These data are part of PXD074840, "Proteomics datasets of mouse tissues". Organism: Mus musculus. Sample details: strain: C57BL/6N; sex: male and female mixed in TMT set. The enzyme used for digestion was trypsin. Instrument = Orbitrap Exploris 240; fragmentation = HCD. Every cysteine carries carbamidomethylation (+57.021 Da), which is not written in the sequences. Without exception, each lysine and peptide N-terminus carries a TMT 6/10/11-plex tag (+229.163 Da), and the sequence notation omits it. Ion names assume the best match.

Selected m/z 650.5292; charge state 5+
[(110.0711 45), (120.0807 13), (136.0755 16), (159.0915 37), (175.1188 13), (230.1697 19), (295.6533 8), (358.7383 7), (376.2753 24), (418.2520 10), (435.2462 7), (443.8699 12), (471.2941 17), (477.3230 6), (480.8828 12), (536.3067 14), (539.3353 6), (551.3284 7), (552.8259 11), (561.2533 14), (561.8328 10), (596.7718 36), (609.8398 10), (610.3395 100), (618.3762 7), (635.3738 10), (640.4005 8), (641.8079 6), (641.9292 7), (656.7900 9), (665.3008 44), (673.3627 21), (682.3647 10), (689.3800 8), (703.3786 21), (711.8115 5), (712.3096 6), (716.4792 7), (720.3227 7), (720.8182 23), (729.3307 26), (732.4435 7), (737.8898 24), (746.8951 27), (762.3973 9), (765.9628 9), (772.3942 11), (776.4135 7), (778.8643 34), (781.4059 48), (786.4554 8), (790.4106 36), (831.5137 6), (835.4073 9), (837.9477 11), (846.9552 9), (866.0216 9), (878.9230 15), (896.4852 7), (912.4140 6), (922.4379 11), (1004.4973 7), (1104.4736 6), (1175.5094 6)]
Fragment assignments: 175.1188 y_1 +R, 418.2520 y_3 +RS, 295.6533 y_5++ +GD, 561.2533 y_9++, 596.7718 y_10++ +A, 665.3008 y_11++ +H, 443.8699 y_11+++, 729.3307 y_12++ +Q, 778.8643 y_13++ +V, 835.4073 y_14++ +I, 878.9230 y_15++ +S, 922.4379 y_16++ +S, 358.7383 b_2++ +KE, 471.2941 b_5++ +PGA, 552.8259 b_6++ +Y, 610.3395 b_7++ +D, 703.3786 b_8++ +W, 746.8951 b_9++ +S, 790.4106 b_10++ +S, 846.9552 b_11++ +I, 896.4852 b_12++ +V, 1104.4736 y_9-NH3, 1175.5094 y_10-NH3, 656.7900 y_11-NH3++, 720.3227 y_12-H2O++, 720.8182 y_12-NH3++, 737.8898 b_9-H2O++, 781.4059 b_10-H2O++, 837.9477 b_11-H2O++, 110.0711 immonium H, 136.0755 immonium Y, 159.0915 immonium W, 230.1697 intact tag
Match: KEPGAYDWSSIVQHACELEGDRSR
Probability: 99%
PTMs: only the fixed ones; Molecular formula: C134[13C]8H220N38[15N]2O45S; Monoisotopic mass: 3247.6086 Da; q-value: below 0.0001; Source protein: Indolethylamine N-methyltransferase (Inmt, P40936); Protein positions: 101-124; Neutral mass: 3247.610 Da